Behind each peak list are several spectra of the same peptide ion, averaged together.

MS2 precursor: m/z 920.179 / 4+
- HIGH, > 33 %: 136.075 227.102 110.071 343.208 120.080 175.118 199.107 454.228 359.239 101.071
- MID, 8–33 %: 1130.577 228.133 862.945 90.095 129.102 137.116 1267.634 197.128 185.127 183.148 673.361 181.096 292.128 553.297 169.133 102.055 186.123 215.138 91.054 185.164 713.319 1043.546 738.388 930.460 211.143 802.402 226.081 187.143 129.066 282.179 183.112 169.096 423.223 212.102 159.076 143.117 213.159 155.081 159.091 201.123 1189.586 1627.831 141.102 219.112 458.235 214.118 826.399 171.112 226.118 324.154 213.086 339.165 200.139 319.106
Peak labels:
y1 175.118
y3 359.239
y6 673.361
y7 802.402
y8 930.460
y9 1043.546
y10 1130.577
y11 1267.634
b2 228.133
b6 713.319
b7 826.399
a2 200.139
internal C(+57.02)GT 319.106
imm(Q) 101.071
imm(E) 102.055
imm(H) 110.071
imm(Y) 136.075
Candidate: VQDQNQIPELN(+0.98)VYQC(+57.02)GTYQMHSLQEAQDIAR
ID confidence: 0.90
Chemical formula: C155H241N45O55S2
Backbone bonds with an ion: 11 of 30
From protein: S-ribosylhomocysteine lyase (luxS, P45578)
Species: Escherichia coli
Order not fixed by the main ion series: V1-Q2, D3-Q6, P8-M20, A26-D28, I29-A30

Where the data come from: The sample comes from Escherichia coli. Peptides were fragmented with HCD.